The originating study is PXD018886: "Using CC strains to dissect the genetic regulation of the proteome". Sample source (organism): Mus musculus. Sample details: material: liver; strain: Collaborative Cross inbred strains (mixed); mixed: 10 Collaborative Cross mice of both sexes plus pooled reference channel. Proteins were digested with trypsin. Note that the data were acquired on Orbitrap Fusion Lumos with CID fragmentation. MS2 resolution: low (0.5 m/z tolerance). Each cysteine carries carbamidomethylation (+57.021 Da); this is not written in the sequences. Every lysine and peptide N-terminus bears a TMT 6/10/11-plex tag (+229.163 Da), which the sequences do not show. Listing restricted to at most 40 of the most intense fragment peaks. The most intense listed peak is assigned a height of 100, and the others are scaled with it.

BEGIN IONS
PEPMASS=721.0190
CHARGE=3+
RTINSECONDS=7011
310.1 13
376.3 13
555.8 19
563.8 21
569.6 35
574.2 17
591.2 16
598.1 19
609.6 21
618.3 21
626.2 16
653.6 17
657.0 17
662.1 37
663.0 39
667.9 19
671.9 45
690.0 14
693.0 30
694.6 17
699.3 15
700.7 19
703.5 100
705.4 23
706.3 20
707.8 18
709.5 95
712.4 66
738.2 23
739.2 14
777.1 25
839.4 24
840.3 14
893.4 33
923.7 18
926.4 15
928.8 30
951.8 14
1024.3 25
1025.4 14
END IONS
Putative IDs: {"LFSMENWGGATFDVAMR": "90%"}
Chemical formula: C94[13C]4H146N23[15N]O27S2
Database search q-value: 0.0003
Neutral mass: 2160.035 Da
Order not shown by the fragments: L1-E5, N6-W7, D13-V14, M16-R17
Fragment matches: y5-NH3 574.2; y5 591.2; b8 2+ 598.1; b9 2+ 626.2; b10 2+ 662.1; y12 2+ 663.0; b11-H2O 2+ 703.5; b11 2+ 712.4; y6 738.2; y6 isotope 739.2; y7 839.4; y7 isotope 840.3; b14 2+ 893.4; b15 2+ 928.8; y10 1024.3; y10 isotope 1025.4